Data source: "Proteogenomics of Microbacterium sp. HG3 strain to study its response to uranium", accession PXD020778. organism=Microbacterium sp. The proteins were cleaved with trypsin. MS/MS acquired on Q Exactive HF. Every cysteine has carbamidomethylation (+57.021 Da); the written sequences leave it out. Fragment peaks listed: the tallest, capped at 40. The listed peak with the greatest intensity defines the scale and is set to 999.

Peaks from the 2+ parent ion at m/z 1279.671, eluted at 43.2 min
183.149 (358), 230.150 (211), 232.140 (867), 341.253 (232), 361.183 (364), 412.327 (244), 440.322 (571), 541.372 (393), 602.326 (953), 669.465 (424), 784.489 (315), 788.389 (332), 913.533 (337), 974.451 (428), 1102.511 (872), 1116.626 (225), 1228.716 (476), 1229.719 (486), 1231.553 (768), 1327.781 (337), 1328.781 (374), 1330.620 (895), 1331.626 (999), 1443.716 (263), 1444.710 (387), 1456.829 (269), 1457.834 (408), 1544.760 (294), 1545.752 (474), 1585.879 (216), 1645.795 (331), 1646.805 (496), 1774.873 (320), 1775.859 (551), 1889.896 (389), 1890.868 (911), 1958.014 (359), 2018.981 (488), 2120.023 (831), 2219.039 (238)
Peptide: KVIVTKDETTIVEGAGEADQIEGR
P(correct): 0.99
Elemental formula: C108H184N30O41
Monoisotopic mass: 2557.3235 Da
Fragment ions:
183.149 358 ?
230.150 211 internal TK
232.140 867 y2
341.253 232 b3
361.183 364 y3
412.327 244 a4
440.322 571 b4
541.372 393 b5
602.326 953 y5
669.465 424 b6
784.489 315 b7
788.389 332 y7
913.533 337 b8
974.451 428 y9
1102.511 872 y11
1116.626 225 ?
1228.716 476 b11
1229.719 486 b11 M+1
1231.553 768 y12
1327.781 337 b12
1328.781 374 b12 M+1
1330.620 895 y13
1331.626 999 y13 M+1
1443.716 263 y14
1444.710 387 y14 M+1
1456.829 269 b13
1457.834 408 b13 M+1
1544.760 294 y15
1545.752 474 y15 M+1
1585.879 216 ?
1645.795 331 y16
1646.805 496 y16 M+1
1774.873 320 ?
1775.859 551 ?
1889.896 389 ?
1890.868 911 ?
1958.014 359 ?
2018.981 488 ?
2120.023 831 ?
2219.039 238 ?